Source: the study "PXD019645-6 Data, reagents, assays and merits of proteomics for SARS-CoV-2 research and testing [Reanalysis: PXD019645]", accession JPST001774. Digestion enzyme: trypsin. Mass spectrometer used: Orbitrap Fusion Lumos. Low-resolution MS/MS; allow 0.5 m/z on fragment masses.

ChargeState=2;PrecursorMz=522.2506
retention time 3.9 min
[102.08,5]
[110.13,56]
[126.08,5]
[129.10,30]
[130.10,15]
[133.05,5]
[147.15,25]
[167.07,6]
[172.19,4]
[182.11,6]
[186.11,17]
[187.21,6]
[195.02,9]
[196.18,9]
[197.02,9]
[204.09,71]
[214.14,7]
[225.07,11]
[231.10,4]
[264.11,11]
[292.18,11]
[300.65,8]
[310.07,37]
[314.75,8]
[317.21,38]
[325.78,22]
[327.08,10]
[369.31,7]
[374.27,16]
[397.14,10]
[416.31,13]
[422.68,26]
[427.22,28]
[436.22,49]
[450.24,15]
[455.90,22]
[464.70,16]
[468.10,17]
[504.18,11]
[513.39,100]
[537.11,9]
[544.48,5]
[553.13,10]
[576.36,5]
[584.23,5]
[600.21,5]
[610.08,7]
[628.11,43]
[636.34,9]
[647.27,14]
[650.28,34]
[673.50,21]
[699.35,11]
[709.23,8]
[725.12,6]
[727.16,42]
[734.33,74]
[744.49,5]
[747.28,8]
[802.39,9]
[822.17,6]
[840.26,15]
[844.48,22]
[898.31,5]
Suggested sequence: DGHSAC(cam)VLGK
Conf.: 0.99
Monoisotopic mass: 1042.4866 Da
Error: +0.1 ppm
Cleavages seen: 9 of 9
Precursor neutral mass: 1042.487 Da
Assignments:
147.15 y1
204.09 y2
317.21 y3
416.31 y4
576.36 y5
647.27 y6
734.33 y7
436.22 y8^2+
464.70 y9^2+
310.07 b3
397.14 b4
468.10 b5
628.11 b6
314.75 b6^2+
727.16 b7
840.26 b8
129.10 y1-H2O
186.11 y2-H2O
610.08 b6-H2O
709.23 b7-H2O
822.17 b8-H2O
600.21 a6
513.39 precursor-H2O^2+
110.13 Imm-H